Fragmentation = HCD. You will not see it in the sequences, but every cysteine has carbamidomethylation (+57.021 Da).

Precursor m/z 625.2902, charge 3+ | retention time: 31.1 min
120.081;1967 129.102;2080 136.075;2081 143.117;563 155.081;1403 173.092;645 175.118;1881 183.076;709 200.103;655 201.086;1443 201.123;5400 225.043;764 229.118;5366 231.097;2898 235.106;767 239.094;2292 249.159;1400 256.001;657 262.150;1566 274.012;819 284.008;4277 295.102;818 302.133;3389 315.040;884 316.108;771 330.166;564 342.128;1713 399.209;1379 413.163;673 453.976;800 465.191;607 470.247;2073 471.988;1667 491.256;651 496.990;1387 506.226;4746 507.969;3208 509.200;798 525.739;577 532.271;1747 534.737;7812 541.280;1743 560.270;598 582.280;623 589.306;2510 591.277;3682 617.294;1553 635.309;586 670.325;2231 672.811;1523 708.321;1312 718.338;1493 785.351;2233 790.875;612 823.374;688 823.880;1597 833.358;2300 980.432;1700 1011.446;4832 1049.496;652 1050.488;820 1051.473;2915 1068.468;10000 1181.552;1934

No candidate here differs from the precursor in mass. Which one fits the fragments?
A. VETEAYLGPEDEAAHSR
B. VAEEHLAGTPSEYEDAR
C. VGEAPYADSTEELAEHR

A

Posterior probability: 99%
Fragment assignments: 1068.47: y10, 534.74: y10++, 201.12: a2, 229.12: b2, 1011.45: y9, 506.23: y9++, 591.28: y11++, 302.13: int. TEA, 231.10: int. ET, 785.35: y7, 670.33: y6, 136.08: immonium Y, 470.25: y4, 1181.55: y11, 175.12: y1, 541.28: y5, 342.13: int. PED, 262.15: y2, 672.81: y12++, 201.09: int. EA, 155.08: int. GP, 399.21: y3, 235.11: int. AY, 183.08: int. EA-H2O, 823.37: y15++, 173.09: int. EA-CO, 582.28: y11-H2O++, 330.17: b3